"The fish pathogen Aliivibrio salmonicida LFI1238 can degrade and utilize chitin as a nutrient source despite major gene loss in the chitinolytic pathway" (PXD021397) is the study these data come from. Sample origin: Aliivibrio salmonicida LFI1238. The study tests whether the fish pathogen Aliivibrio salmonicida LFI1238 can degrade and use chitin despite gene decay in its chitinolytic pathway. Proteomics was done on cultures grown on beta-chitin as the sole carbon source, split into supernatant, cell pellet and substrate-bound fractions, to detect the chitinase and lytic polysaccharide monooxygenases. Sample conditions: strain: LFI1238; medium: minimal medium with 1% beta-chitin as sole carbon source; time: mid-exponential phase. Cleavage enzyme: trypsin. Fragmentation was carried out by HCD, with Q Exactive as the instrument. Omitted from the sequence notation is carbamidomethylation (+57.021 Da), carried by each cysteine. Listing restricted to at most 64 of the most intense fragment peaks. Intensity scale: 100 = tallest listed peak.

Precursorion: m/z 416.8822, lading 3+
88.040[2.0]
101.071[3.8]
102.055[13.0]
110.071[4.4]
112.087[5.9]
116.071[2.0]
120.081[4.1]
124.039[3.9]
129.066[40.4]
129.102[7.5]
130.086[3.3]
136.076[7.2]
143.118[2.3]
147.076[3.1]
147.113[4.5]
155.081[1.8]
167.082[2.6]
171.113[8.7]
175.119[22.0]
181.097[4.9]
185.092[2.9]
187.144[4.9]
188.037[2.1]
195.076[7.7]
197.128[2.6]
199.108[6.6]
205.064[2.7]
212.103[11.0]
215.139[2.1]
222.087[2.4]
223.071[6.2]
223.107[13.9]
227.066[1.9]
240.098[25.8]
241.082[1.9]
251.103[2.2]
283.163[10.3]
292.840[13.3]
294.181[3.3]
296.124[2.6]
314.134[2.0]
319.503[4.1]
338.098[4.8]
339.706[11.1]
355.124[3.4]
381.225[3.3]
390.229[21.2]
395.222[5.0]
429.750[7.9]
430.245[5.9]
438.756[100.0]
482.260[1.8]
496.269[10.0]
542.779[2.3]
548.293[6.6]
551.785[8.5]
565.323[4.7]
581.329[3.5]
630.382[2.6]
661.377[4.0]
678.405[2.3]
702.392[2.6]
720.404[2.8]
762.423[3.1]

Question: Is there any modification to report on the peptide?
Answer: No modification to report.

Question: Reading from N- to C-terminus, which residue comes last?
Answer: R, arginine.

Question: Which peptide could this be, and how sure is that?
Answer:
  EQDPTISFRR: 0.99

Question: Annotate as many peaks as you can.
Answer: y(1)+ (175.119), y(4)+ (565.323), y(4)++ (283.163), y(5)+ (678.405), y(5)++ (339.706), y(6)++ (390.229), y(7)++ (438.756), y(7)+++ (292.840), y(8)++ (496.269), y(4)-NH3+ (548.293), y(5)-NH3+ (661.377), y(6)-NH3+ (762.423), y(6)-H2O++ (381.225), y(7)-H2O++ (429.750), y(7)-NH3++ (430.245), y(9)-NH3++ (551.785), b(2)-H2O+ (240.098), b(2)-NH3+ (241.082), b(3)-H2O+ (355.124), a(1)+ (102.055), internal PT-CO (171.113), internal PT-H2O (181.097), internal TI-CO (187.144), internal TI-H2O (197.128), internal PT (199.108), internal TI (215.139), internal DPT-H2O (296.124), internal DPT (314.134), internal PTISFR (702.392), immonium D (88.040), immonium Q (101.071), immonium R-NH3 (112.087), immonium F (120.081)